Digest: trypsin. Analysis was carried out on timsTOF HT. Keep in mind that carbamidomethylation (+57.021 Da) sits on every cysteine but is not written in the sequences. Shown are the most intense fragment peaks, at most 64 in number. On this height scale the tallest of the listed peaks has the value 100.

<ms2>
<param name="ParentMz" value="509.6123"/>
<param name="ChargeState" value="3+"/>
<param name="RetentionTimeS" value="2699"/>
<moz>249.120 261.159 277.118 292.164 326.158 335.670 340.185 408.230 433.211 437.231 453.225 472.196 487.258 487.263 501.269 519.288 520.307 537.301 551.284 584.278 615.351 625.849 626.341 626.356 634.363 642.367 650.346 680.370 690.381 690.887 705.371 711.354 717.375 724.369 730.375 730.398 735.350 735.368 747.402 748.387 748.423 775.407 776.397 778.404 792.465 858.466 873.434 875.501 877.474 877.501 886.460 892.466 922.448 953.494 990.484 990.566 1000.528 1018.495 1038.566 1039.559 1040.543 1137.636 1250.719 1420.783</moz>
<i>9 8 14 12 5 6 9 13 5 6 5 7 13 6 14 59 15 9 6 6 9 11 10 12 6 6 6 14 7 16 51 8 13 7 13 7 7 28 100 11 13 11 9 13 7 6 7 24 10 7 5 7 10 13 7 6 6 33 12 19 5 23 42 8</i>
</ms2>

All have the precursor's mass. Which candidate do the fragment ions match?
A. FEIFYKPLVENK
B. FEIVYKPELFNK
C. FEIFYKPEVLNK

FEIVYKPELFNK, option B. Matched b and y ions stand at 8 for A, 12 for B and 7 for C.

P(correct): 99%
What each peak is:
261.159 y2
408.230 y3
650.346 y5
747.402 y6
875.501 y7
1038.566 y8
1137.636 y9
1250.719 y10
625.849 y10 2+
690.381 y11 2+
277.118 b2
877.474 b7
730.375 y6-NH3
858.466 y7-NH3
249.120 a2
340.185 int(PEL)
487.258 int(PELF)
626.356 y10 2+ 13C